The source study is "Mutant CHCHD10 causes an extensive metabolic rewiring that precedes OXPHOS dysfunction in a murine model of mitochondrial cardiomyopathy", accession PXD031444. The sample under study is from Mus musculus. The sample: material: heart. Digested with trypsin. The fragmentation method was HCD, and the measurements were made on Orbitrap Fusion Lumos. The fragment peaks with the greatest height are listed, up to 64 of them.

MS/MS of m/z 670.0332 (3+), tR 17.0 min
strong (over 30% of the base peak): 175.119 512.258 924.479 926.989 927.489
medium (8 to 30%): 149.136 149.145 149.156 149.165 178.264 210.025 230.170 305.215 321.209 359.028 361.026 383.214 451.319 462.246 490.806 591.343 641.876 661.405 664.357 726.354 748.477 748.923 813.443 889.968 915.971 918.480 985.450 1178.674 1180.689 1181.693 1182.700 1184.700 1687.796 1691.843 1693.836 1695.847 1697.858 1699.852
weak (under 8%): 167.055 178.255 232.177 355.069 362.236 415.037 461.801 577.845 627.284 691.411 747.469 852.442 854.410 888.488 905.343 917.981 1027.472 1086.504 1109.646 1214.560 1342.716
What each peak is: y1 +R = 175.119, y3 +HA = 383.214, y4 +E = 512.258, y5 +D = 627.284, y6 +V = 726.354, y7 +Q = 854.410, y8 +M = 985.450, y9 +T = 1086.504, y10 +Q = 1214.560, b1 +[TMTpro]-G = 362.236, b3²⁺ +K[TMTpro]Q = 461.801, b5²⁺ +TM = 577.845, b6²⁺ +Q = 641.876, b7²⁺ +V = 691.411, b8²⁺ +D = 748.923, b9²⁺ +E = 813.443, p-NH3³⁺ = 664.357, intact tag = 305.215
Plausible peptides:
- [TMTpro]-GK[TMTpro]QTMQVDEHAR, probability 99%
Modifications: a TMTpro tag on the N-terminus and a TMTpro tag on K2
Molecular formula: C72[13C]14H144N22[15N]4O26S
Theoretical neutral mass: 2007.0817 Da
Explained intensity: 26%
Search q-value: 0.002
Protein's organism: Mus musculus
Neutral mass: 2007.078 Da